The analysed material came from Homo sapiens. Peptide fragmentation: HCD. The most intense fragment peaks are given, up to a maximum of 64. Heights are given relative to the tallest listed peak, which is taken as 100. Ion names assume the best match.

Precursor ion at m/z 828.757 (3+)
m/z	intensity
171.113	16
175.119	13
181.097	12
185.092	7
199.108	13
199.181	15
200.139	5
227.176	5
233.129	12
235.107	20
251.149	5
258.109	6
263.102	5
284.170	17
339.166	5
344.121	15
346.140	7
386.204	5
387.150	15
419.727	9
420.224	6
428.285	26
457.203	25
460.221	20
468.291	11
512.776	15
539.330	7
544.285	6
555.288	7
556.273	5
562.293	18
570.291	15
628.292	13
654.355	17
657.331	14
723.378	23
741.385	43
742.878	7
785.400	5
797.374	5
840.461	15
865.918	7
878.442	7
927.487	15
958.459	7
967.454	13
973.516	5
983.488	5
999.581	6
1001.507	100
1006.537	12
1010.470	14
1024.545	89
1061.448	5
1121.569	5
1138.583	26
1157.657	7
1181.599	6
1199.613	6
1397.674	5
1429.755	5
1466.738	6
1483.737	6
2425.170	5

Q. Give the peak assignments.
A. y2+ +HK (284.17), y4+ +AL (468.29), y5+ +A (539.33), y8+ +SDV (840.46), y9+ +S (927.49), y10+ +P (1024.55), y10++ (512.78), y11+ +N (1138.58), y14+ +PTF (1483.74), y22++ (1121.57), b7+ (555.29), b8+ +V (654.36), b9+ +S (741.39), b10++ +P (419.73), b11+ +Y (1001.51), b13+ +PT (1199.61), y10-H2O+ (1006.54), y14-NH3+ (1466.74), b9-H2O+ (723.38), b11-H2O+ (983.49), b13-H2O+ (1181.60), a11+ (973.52), int AV (171.11), int PT-H2O (181.10), int SP (185.09), int PT (199.11), int LH (251.15), int PSSD (387.15), int PTFN (460.22)

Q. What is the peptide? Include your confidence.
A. KGGPGSAVSPYPTFNPSSDVAALHK
Assignment confidence: very strong, 99%
Could also be: -